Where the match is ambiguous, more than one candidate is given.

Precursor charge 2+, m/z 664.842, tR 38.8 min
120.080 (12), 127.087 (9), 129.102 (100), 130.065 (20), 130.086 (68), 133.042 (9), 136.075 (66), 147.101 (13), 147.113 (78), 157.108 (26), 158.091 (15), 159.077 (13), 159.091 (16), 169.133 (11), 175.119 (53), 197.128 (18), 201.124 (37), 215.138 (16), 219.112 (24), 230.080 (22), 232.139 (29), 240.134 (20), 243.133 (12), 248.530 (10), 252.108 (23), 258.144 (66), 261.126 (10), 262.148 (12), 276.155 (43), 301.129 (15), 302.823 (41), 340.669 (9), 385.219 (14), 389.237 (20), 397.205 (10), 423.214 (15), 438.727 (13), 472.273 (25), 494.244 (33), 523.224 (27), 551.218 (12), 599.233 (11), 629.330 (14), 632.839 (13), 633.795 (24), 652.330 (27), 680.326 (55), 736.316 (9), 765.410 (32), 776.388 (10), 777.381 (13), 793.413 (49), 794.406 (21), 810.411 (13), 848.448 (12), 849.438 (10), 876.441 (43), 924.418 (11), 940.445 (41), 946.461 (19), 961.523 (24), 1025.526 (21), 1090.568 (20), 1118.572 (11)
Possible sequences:
#1 RHEAWLM(ox)LEK: 99%
Mods: oxidation on M7; Share of listed intensity explained: 48%; Protein: 30S ribosomal protein S1 (rpsA, B4ET27); Location: 91-100; Precursor neutral mass: 1327.669 Da; Order not shown by the fragments: R1-E3
Ions assigned:
147.113  y1
276.155  y2
389.237  y3
423.214  b3
494.244  b4
680.326  b5
340.669  b5++
793.413  b6
397.205  b6++
940.445  b7
129.102  y1-H2O
130.086  y1-NH3
258.144  y2-H2O
472.273  y4-CH4SO
776.388  b6-NH3
876.441  b7-CH4SO
1118.572  b9-CH4SO
652.330  a5
765.410  a6
632.839  p-CH4SO++
159.091  immonium W

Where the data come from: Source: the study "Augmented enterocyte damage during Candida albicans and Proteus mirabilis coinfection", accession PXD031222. The study covers Candida albicans and Proteus mirabilis HI4320. Sample conditions: strain: HI4320; medium: KBM cell culture medium; treatment: none (unconditioned medium); time: 5 h. Protease for the digest: trypsin. Instrument used: Q Exactive HF.